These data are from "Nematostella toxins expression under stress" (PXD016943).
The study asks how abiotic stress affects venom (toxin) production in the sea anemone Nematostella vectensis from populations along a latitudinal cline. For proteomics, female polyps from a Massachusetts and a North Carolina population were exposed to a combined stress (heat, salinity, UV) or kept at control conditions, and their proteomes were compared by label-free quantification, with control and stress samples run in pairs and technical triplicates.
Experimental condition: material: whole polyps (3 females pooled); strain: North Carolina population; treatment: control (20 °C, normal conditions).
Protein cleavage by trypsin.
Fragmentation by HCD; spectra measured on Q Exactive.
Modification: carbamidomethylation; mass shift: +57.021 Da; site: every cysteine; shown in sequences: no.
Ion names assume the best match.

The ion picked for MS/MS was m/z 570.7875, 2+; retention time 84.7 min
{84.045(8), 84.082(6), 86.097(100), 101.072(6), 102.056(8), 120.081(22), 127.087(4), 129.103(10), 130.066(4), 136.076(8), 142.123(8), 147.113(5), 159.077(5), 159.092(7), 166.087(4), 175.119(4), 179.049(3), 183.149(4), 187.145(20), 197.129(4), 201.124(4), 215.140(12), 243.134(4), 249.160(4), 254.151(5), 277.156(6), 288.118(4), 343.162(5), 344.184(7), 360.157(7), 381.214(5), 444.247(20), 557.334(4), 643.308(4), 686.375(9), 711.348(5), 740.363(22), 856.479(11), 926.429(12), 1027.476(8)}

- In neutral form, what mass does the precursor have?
  It is 1139.560 Da, since (m/z − 1.00728) × 2 gives that value.

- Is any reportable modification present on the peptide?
  Modifications to report: none.

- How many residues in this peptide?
  It has 10 residues.

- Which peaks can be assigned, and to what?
  imm(E-18): 84.045
imm(K-17): 84.082
imm(L/I): 86.097
imm(E): 102.056
imm(F): 120.081
y_1-18: 129.103
y_1: 147.113
internal-TG: 159.077
a_2: 187.145
b_2-18: 197.129
b_2: 215.140
b_3-18: 254.151
internal-TGE: 288.118
internal-PFD: 360.157
y_3: 381.214
y_5: 643.308
y_6: 740.363
y_8: 926.429
y_9: 1027.476

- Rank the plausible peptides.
  ITGEPFDFSK, probability 99%

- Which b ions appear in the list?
  b2.

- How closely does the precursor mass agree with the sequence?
  Error +9.2 ppm vs. calculated m/z 570.7822.

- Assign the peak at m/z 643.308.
  It is y_5 at m/z 643.308: the last 5 residues (FDFSK), charge 1+.

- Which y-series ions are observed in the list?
  y1, y3, y5, y6, y8 and y9.